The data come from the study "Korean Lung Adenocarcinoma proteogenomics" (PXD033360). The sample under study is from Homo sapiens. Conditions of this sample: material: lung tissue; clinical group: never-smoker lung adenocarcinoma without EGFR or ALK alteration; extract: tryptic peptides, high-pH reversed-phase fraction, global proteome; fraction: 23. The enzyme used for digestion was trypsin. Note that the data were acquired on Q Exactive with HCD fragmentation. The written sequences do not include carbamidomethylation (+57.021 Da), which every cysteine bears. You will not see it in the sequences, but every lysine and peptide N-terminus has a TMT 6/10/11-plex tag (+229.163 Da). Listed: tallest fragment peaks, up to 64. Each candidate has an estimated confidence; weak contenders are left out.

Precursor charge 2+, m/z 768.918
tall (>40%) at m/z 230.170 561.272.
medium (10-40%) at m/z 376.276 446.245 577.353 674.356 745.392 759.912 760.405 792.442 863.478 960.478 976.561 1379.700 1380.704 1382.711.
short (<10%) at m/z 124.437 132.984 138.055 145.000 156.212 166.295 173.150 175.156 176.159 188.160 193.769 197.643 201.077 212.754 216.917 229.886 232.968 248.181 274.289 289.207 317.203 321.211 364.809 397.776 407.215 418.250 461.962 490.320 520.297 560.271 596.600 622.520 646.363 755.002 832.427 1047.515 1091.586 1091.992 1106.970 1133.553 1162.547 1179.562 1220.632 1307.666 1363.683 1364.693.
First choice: SEDIASQSNK (99%)
Modifications: only the fixed ones
Molecular formula: C58[13C]8H111N15[15N]2O24
From protein: Zinc finger CCCH domain-containing protein 7A (ZC3H7A, Q8IWR0)
Order taken from the database: none
Peak labels:
ion	m/z
intact tag	230.170
a1	289.207
b1	317.203
y1	376.276
a2	418.250
b2	446.245
y2	490.320
b3	561.272
y3	577.353
a4	646.363
b4	674.356
b5	745.392
prec-H2O(2+)	759.912
prec-NH3(2+)	760.405
y5	792.442
b6	832.427
y6	863.478
b7	960.478
y7	976.561
b8	1047.515
y8	1091.586
y9	1220.632